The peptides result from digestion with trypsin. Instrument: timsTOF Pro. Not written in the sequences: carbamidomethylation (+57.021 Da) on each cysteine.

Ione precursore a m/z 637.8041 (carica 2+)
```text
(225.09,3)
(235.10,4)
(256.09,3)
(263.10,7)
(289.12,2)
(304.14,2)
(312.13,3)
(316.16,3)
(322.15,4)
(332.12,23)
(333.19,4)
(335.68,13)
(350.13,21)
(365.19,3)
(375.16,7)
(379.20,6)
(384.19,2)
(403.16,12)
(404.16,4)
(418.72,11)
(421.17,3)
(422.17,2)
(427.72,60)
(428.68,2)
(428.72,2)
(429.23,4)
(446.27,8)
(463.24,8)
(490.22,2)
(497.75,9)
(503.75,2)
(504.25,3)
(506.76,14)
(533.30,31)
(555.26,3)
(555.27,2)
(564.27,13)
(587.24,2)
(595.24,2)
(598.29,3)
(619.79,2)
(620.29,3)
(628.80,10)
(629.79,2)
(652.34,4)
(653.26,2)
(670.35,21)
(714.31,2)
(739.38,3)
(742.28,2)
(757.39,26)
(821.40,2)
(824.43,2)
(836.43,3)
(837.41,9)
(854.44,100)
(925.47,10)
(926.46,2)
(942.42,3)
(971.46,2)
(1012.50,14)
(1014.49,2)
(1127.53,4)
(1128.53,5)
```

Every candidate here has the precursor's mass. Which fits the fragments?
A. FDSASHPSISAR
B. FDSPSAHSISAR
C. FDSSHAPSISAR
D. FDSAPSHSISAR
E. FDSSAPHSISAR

D, namely FDSAPSHSISAR.

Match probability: 0.99
Labelled peaks:
| m/z | ion |
|---|---|
| 225.09 | SH internal |
| 235.10 | a2 |
| 263.10 | b2 |
| 304.14 | PSH-18 internal |
| 312.13 | SHS internal |
| 316.16 | y3-17 |
| 322.15 | PSH internal |
| 332.12 | b3-18 |
| 333.19 | y3 |
| 335.68 | y6^2 |
| 350.13 | b3 |
| 379.20 | y7^2 |
| 403.16 | b4-18 |
| 418.72 | y8-18^2 |
| 427.72 | y8^2 |
| 446.27 | y4 |
| 463.24 | y9^2 |
| 497.75 | y10-18^2 |
| 506.76 | y10^2 |
| 533.30 | y5 |
| 555.26 | y11-18^2 |
| 564.27 | y11^2 |
| 587.24 | b6-18 |
| 628.80 | prec-18^2 |
| 652.34 | y6-18 |
| 670.35 | y6 |
| 739.38 | y7-18 |
| 757.39 | y7 |
| 836.43 | y8-18 |
| 837.41 | y8-17 |
| 854.44 | y8 |
| 925.47 | y9 |
| 942.42 | b9 |
| 1012.50 | y10 |
| 1127.53 | y11 |